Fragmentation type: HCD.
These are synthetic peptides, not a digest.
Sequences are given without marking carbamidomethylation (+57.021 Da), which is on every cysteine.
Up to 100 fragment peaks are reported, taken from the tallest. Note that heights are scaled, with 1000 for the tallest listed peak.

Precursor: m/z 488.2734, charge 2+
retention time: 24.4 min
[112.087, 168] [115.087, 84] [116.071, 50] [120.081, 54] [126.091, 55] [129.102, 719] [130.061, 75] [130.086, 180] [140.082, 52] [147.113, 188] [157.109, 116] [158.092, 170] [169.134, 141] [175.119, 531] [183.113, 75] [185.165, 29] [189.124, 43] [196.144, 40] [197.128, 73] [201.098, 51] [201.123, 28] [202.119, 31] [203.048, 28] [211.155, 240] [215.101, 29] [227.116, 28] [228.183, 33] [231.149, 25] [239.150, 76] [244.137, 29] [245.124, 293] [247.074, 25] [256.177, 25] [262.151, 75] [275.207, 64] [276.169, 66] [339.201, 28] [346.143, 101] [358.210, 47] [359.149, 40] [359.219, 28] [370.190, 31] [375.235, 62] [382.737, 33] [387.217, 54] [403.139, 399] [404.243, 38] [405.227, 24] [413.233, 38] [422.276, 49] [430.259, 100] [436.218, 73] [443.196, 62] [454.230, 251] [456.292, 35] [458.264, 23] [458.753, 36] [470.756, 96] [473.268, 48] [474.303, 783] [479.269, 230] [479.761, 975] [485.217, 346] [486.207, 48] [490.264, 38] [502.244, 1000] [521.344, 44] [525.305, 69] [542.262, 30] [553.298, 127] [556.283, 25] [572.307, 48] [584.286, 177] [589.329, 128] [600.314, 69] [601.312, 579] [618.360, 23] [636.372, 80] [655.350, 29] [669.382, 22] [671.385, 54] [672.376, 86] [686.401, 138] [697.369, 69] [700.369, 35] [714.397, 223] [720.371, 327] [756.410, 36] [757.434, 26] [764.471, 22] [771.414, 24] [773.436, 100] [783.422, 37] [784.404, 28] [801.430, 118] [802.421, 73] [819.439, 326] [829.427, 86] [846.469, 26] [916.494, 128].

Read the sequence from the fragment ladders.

The neutral mass calculated from the precursor m/z 488.2734 and charge 2+ is 974.532 Da.

From a start of water plus a proton (19.018), the y ions read from the C-terminal end:
y1 175.119: +156.101 = R
y2 262.151: +87.032 = S
y3 375.235: +113.084 = L/I
y4 474.303: +99.068 = V
y5 589.329: +115.026 = D
y6 720.371: +131.042 = M
y7 819.439: +99.068 = V
MH+ exceeds the last y ion by 156.10, corresponding to R

From a start of one proton (1.007), the b ions read from the N-terminal end:
b2 256.177: +255.170 = a gap that may be R + V (this step gives no order)
b3 387.217: +131.040 = M
b4 502.244: +115.027 = D
b5 601.312: +99.068 = V
b6 714.397: +113.085 = L/I
b7 801.430: +87.033 = S
The whole peptide (MH+ - H2O) lies 156.10 above the last b ion, matching R

Peptide matched to the spectrum: RVMDVISR, computed mass 974.533 Da. Note that the steps do not separate L from I.

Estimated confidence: 99%
Fragment annotation:
175.12 y(1)
262.15 y(2)
375.24 y(3)
474.30 y(4)
589.33 y(5)
720.37 y(6)
819.44 y(7)
256.18 b(2)
387.22 b(3)
502.24 b(4)
601.31 b(5)
714.40 b(6)
801.43 b(7)
157.11 y(1)-H2O
158.09 y(1)-NH3
245.12 y(2)-NH3
358.21 y(3)-NH3
456.29 y(4)-H2O
572.31 y(5)-NH3
239.15 b(2)-NH3
370.19 b(3)-NH3
485.22 b(4)-NH3
584.29 b(5)-NH3
697.37 b(6)-NH3
783.42 b(7)-H2O
784.40 b(7)-NH3
228.18 a(2)
359.22 a(3)
686.40 a(6)
773.44 a(7)
479.27 precursor-H2O++
479.76 precursor-NH3++
183.11 internal-IS-H2O
201.12 internal-IS
215.10 internal-DV
247.07 internal-MD
346.14 internal-VMD
112.09 imm(R-NH3)